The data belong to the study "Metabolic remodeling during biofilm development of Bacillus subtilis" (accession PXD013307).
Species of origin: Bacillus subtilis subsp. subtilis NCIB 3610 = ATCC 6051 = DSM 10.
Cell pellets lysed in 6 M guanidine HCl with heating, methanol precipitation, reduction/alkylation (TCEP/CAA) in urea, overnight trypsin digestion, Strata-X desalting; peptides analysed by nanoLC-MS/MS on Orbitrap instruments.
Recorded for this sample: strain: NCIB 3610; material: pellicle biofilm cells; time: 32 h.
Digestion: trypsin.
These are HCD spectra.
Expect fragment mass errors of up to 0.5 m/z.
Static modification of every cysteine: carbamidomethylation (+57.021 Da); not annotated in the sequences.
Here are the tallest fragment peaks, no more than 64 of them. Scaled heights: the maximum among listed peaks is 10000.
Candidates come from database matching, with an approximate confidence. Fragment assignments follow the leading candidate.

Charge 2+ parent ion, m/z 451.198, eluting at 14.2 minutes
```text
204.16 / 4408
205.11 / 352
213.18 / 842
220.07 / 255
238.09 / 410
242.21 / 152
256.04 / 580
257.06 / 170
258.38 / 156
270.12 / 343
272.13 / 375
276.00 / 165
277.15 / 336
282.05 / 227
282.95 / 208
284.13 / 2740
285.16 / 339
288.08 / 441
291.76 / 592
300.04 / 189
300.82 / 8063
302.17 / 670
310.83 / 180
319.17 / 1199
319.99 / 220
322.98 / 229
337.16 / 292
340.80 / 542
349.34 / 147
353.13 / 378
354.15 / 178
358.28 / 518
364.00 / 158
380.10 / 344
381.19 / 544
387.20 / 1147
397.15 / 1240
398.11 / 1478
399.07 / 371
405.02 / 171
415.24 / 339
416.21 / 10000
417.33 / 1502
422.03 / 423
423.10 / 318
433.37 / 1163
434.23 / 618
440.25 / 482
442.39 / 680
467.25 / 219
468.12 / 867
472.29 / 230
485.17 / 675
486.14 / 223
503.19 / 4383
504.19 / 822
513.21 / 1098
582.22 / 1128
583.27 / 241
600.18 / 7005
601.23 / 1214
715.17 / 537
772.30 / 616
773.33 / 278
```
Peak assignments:
y2 +GK	204.16
y3 +D	319.17
y4 +P	416.21
y5 +S	503.19
y6 +P	600.18
y6²⁺	300.82
y8 +GD	772.30
y4-H2O	398.11
y5-H2O	485.17
y6-H2O	582.22
b3-H2O	284.13
b4-H2O	381.19
b5-H2O	468.12
y4+i	417.33
y5+i	504.19
y6+i	601.23
y8+i	773.33
Peptide call: EGDPSPDGK
Probability correct: 0.99
PTMs: none | Explained intensity: 71% | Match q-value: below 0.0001 | From protein: Proline--tRNA ligase (proS, O31755) | Protein's organism: Bacillus subtilis